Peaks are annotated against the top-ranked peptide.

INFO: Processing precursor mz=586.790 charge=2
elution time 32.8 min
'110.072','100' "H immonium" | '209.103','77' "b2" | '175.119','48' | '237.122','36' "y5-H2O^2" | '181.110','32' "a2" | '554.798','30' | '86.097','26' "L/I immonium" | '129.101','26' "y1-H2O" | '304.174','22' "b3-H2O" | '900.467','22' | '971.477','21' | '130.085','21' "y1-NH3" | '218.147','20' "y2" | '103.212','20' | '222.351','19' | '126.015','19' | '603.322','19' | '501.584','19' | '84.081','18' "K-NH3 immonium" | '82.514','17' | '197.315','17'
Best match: HAINM(ox)VESGAK [60%]

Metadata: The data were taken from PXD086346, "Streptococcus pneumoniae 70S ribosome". The sample was taken from Streptococcus pneumoniae TIGR4. The study checks for ribosomal protein bL27 and its N-terminal processing in purified 70S ribosomes of Streptococcus pneumoniae. Ribosomes from wild-type TIGR4 are compared with those from a TIGR4 mutant lacking the Prp protease, one run each. Sample conditions: strain: TIGR4; material: purified 70S ribosome; extract: in-gel trypsin digest, three gel slices. Protein cleavage by trypsin. Acquisition instrument: Q Exactive HF.